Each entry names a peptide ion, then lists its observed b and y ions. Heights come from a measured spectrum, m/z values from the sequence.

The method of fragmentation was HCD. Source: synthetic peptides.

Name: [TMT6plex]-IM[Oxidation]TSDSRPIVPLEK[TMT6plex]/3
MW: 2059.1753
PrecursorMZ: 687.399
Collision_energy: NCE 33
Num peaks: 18
343.254 11 b(1)
358.231 4 y(4)++
376.276 10 y(1)
407.765 2 y(5)++
490.290 2 b(2)
518.768 10 b(7)++
590.884 3 y(8)++
618.402 2 y(3)
634.400 100 y(9)++
673.371 2 b(10)++
715.455 27 y(4)
735.430 5 y(11)++
778.439 1 b(12)++
785.954 1 y(12)++
793.396 22 b(5)
814.524 3 y(5)
859.471 1 y(13)++
1024.660 9 y(7)

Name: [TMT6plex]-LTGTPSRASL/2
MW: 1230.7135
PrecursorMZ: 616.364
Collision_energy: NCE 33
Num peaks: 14
132.102 9 y(1)
219.134 30 y(2)
290.171 6 y(3)
343.254 100 b(1)
444.302 28 b(2)
471.782 90 b(7)++
501.323 17 b(3)
507.301 15 b(8)++
550.817 47 b(9)++
630.357 43 y(6)
731.405 6 y(7)
786.456 10 b(6)
788.426 34 y(8)
889.474 98 y(9)

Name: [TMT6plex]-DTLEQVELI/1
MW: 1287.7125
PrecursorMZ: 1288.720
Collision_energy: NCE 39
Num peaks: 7
345.197 63 b(1)
446.245 79 b(2)
559.329 56 b(3)
688.371 100 b(4)
816.430 92 b(5)
915.498 21 b(6)
1044.541 19 b(7)

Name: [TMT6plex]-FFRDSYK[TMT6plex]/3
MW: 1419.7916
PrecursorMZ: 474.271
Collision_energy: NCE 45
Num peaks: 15
340.708 12 b(3)++
376.276 100 y(1)
377.239 96 b(1)
398.221 21 b(4)++
441.737 4 b(5)++
449.253 1 y(5)++
522.787 7 y(6)++
524.307 43 b(2)
539.339 35 y(2)
626.371 33 y(3)
680.408 3 b(3)
741.398 23 y(4)
795.435 3 b(4)
882.467 2 b(5)
1045.530 2 b(6)

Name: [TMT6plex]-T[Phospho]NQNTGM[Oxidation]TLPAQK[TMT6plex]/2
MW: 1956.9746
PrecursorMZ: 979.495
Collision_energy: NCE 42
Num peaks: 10
376.276 40 y(1)
411.184 9 b(1)
504.334 25 y(2)
525.227 3 b(2)
575.371 7 y(3)
653.286 5 b(3)
672.424 100 y(4)
767.329 3 b(4)
785.508 26 y(5)
886.556 6 y(6)

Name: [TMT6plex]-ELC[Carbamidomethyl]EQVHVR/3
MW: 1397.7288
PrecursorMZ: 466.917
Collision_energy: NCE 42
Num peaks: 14
175.119 55 y(1)
206.127 25 y(3)++
255.661 2 y(4)++
274.187 30 y(2)
359.213 100 b(1)
411.246 55 y(3)
472.297 75 b(2)
510.315 30 y(4)
632.328 39 b(3)
638.373 13 y(5)
761.370 19 b(4)
767.416 6 y(6)
889.429 8 b(5)
927.447 2 y(7)

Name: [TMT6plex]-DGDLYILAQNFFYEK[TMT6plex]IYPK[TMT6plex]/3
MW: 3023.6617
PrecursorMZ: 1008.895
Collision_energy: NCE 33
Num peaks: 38
345.197 16 b(1)
376.276 27 y(1)
402.219 4 b(2)
473.328 100 y(2)
517.246 76 b(3)
553.871 16 y(5)++
618.392 13 y(6)++
630.330 31 b(4)
636.392 42 y(3)
699.924 11 y(7)++
749.476 18 y(4)
773.458 9 y(8)++
793.393 76 b(5)
846.992 7 y(9)++
904.013 9 y(10)++
906.477 67 b(6)
968.043 7 y(11)++
1003.561 31 y(12)++
1019.561 38 b(7)
1060.103 13 y(13)++
1090.598 24 b(8)
1106.734 9 y(5)
1116.645 9 y(14)++
1138.604 20 b(15)++
1195.146 16 b(16)++
1198.177 4 y(15)++
1218.657 11 b(9)
1235.776 9 y(6)
1254.719 9 y(16)++
1276.677 13 b(17)++
1332.700 9 b(10)
1398.840 13 y(7)
1479.768 4 b(11)
1545.908 7 y(8)
1626.837 4 b(12)
1692.977 2 y(9)
1807.019 2 y(10)
1918.943 2 b(14)

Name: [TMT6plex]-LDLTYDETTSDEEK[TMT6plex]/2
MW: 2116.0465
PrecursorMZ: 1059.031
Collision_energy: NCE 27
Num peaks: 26
343.254 35 b(1)
376.276 51 y(1)
458.281 100 b(2)
505.318 25 y(2)
571.365 33 b(3)
634.361 84 y(3)
672.413 37 b(4)
749.388 11 y(4)
835.476 23 b(5)
836.420 17 y(5)
937.468 18 y(6)
950.503 73 b(6)
1038.515 31 y(7)
1079.546 23 b(7)
1167.558 50 y(8)
1180.594 9 b(8)
1281.641 6 b(9)
1282.585 19 y(9)
1368.673 4 b(10)
1445.648 14 y(10)
1483.700 21 b(11)
1546.696 12 y(11)
1612.743 5 b(12)
1659.780 15 y(12)
1741.785 7 b(13)
1774.807 5 y(13)

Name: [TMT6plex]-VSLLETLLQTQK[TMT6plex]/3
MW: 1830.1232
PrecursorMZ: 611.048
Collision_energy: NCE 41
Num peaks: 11
329.239 16 b(1)
376.276 100 y(1)
416.271 16 b(2)
504.334 39 y(2)
529.355 74 b(3)
642.439 75 b(4)
733.441 27 y(4)
771.481 80 b(5)
846.525 12 y(5)
872.529 78 b(6)
985.613 20 b(7)

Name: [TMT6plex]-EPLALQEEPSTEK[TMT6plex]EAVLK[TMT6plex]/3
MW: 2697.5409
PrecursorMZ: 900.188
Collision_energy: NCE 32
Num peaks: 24
359.213 100 b(1)
376.276 30 y(1)
489.360 20 y(2)
569.350 20 b(3)
573.387 20 y(6)++
640.387 30 b(4)
659.465 20 y(4)
753.471 20 b(5)
780.474 80 y(10)++
788.508 10 y(5)
844.995 20 y(11)++
881.529 10 b(6)
909.517 20 y(12)++
973.546 20 y(13)++
1010.572 10 b(7)
1020.549 10 b(14)++
1030.088 20 y(14)++
1056.067 10 b(15)++
1065.607 20 y(15)++
1105.601 10 b(16)++
1139.615 30 b(8)
1162.144 10 b(17)++
1170.675 70 y(17)++
1559.941 10 y(10)